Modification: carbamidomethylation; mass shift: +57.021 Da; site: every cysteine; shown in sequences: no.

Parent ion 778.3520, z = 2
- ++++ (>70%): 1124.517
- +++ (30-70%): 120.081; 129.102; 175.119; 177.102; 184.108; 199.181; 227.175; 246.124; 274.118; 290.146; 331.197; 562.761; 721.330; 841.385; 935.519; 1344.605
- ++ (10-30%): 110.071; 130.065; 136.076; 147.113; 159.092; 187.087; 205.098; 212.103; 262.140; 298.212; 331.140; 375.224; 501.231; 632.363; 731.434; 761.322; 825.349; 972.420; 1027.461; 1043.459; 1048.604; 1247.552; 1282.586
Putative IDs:
* NPPGFAFCIFDDR (confidence 70%)
* NPPGFAFCVFEDR (confidence 30%)
The evidence is split between these peptides.
Observed mass: 1554.689 Da
Ions assigned, taking the likeliest candidate:
- y1, 175.119
- y2, 290.146
- y6, 825.349
- y7, 972.420
- y8, 1043.459
- y10, 1247.552
- y11, 1344.605
- y12 2+, 721.330
- b2, 212.103
- a2, 184.108
- imm(F), 120.081
Another precursor seems to contribute: GFTNSLGFVSGIIDK/2 at m/z 777.91, with y1 147.113, b2 205.098, y2 262.140, y3 375.224, y6 632.363, y9 935.519, y10 1048.604

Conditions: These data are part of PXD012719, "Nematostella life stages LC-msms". The material is from Nematostella vectensis. Proteolysis was carried out with trypsin. Measured on Q Exactive (HCD).